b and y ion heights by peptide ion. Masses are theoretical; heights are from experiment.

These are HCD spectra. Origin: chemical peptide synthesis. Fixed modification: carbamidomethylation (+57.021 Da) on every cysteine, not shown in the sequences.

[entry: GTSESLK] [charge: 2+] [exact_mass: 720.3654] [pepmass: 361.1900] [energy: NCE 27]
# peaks
147.113;242 y1
159.076;223 b2
260.197;96 y2
282.155;11 y5²⁺
332.679;53 y6²⁺
347.229;240 y3
476.271;131 y4
563.304;999 y5
664.351;8 y6
$$$$

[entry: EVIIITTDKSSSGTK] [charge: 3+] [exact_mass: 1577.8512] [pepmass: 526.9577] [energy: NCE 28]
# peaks
147.113;23 y1
229.118;93 b2
248.160;6 y2
305.182;6 y3
342.202;22 b3
347.690;11 y7²⁺
392.214;9 y4
405.204;11 y8²⁺
455.727;90 y9²⁺
479.246;16 y5
506.251;549 y10²⁺
562.793;999 y11²⁺
566.278;47 y6
619.335;694 y12²⁺
675.877;455 y13²⁺
694.373;38 y7
725.412;19 y14²⁺
809.400;39 y8
910.448;63 y9
1011.495;110 y10
1124.579;44 y11
1237.663;3 y12
$$$$

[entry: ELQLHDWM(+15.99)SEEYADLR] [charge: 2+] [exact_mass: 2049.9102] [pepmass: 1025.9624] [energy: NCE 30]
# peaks
175.119;119 y1
288.203;999 y2
371.193;289 b3
484.277;85 b4
621.336;81 b5
637.330;122 y5
736.362;97 b6
784.328;305 y12²⁺
$$$$

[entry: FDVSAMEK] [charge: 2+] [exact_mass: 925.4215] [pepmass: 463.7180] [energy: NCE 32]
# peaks
147.113;192 y1
263.103;853 b2
276.155;327 y2
332.670;12 y6²⁺
362.171;28 b3
407.196;326 y3
449.203;9 b4
478.233;285 y4
565.265;955 y5
664.333;999 y6
779.360;758 y7
$$$$

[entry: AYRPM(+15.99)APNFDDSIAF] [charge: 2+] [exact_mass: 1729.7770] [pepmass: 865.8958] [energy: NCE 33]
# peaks
166.086;600 y1
235.108;129 b2
237.123;523 y2
391.209;751 b3
402.197;41 b7²⁺
459.219;161 b8²⁺
532.753;394 b9²⁺
590.266;219 b10²⁺
635.297;336 b5
647.780;209 b11²⁺
691.296;640 b12²⁺
706.334;999 b6
747.838;86 b13²⁺
803.387;61 b7
917.430;699 b8
1064.498;265 b9
1179.525;267 b10
1294.552;359 b11
1381.584;694 b12
1494.668;100 b13
$$$$

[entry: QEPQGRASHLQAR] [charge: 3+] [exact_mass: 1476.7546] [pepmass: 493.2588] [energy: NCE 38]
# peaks
175.119;110 y1
246.156;27 y2
258.108;41 b2
312.682;10 y5²⁺
356.198;11 y6²⁺
374.215;76 y3
487.299;75 y4
498.278;122 y9²⁺
562.308;187 y10²⁺
610.834;999 y11²⁺
624.358;40 y5
675.355;42 y12²⁺
711.390;42 y6
782.427;60 y7
$$$$

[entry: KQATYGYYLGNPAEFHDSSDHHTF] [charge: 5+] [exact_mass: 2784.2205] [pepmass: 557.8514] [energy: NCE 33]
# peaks
110.071;999 imm H
166.086;861 y1
257.161;66 b2
267.134;138 y2
328.198;47 b3
404.193;171 y3
429.246;198 b4
509.548;400 y13³⁺
541.252;221 y4
541.718;132 y9²⁺
573.285;45 b10²⁺
592.309;76 b5
614.293;71 b16³⁺
615.252;146 y10²⁺
649.330;704 b6
679.773;87 y11²⁺
763.818;633 y13²⁺
812.394;486 b7
830.343;72 y7
849.351;149 y15²⁺
945.370;106 y8
975.457;226 b8
1082.429;57 y9
$$$$

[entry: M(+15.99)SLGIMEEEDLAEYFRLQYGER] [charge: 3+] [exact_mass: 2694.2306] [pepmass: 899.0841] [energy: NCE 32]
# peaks
175.119;206 y1
235.075;381 b2
348.159;338 b3
405.180;140 b4
716.354;95 y11²⁺
765.389;105 y6
772.896;667 y12²⁺
830.410;228 y13²⁺
894.931;176 y14²⁺
959.453;255 y15²⁺
1023.974;364 y16²⁺
1089.494;999 y17²⁺
1146.036;130 y18²⁺
1174.547;686 y19²⁺
1231.089;111 y20²⁺
$$$$

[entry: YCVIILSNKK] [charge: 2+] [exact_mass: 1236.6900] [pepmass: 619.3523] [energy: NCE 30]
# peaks
147.113;117 y1
275.208;53 y2
324.101;999 b2
389.251;87 y3
423.170;516 b3
457.805;42 y8²⁺
476.283;264 y4
536.254;180 b4
537.821;243 y9²⁺
589.367;401 y5
649.338;73 b5
702.451;631 y6
815.535;862 y7
914.603;957 y8
1074.634;124 y9
$$$$

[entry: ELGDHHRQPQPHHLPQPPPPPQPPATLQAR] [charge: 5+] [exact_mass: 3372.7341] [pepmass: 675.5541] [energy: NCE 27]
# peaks
175.119;5 y1
243.134;4 b2
374.215;9 y3
378.722;103 y7²⁺
415.182;3 b4
427.248;999 y8²⁺
478.232;94 b12³⁺
487.299;13 y4
523.919;7 b13³⁺
561.613;19 b14³⁺
588.346;43 y5
593.964;10 b15³⁺
599.789;8 b10²⁺
636.651;864 b16³⁺
648.316;9 b11²⁺
659.383;45 y6
669.002;210 b17³⁺
701.352;166 b18³⁺
716.845;11 b12²⁺
733.703;81 b19³⁺
733.909;5 y14²⁺
756.436;226 y7
766.054;36 b20³⁺
785.375;25 b13²⁺
798.405;12 b21³⁺
841.091;22 b22³⁺
841.917;55 b14²⁺
853.489;491 y8
954.472;150 b16²⁺
981.548;12 y9
1002.999;21 b17²⁺
1043.536;5 b28³⁺
1051.525;23 b18²⁺
1078.600;13 y10
1100.051;26 b19²⁺
1198.571;5 b10
$$$$

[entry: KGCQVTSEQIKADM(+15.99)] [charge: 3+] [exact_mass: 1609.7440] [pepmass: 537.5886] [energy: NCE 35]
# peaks
166.053;897 y1
186.124;79 b2
237.610;75 b4²⁺
281.080;203 y2
287.144;87 b5²⁺
297.152;83 y5²⁺
337.668;605 b6²⁺
346.154;110 b3
352.117;186 y3
361.181;54 y6²⁺
381.184;25 b7²⁺
425.702;14 y7²⁺
445.705;27 b8²⁺
474.213;738 b4
480.212;999 y4
566.277;21 b10²⁺
573.281;754 b5
593.296;841 y5
630.324;44 b11²⁺
665.843;40 b12²⁺
674.329;349 b6
721.355;311 y6
723.356;209 b13²⁺
741.832;31 y13²⁺
761.361;240 b7
850.398;103 y7
890.404;151 b8
937.430;152 y8
1018.462;88 b9
1038.477;42 y9
1131.546;23 b10
$$$$

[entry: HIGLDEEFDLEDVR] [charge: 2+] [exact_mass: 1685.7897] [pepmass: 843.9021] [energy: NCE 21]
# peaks
175.119;73 y1
251.150;864 b2
274.187;999 y2
308.172;37 b3
389.214;63 y3
421.256;130 b4
536.283;171 b5
631.341;244 y5
665.325;52 b6
746.368;52 y6
775.373;260 y13²⁺
794.368;114 b7
893.436;122 y7
941.436;46 b8
1022.479;76 y8
1056.463;164 b9
1266.548;124 y10
1298.590;41 b11
1413.617;447 b12
1436.654;577 y12
1512.685;22 b13
1549.738;19 y13
$$$$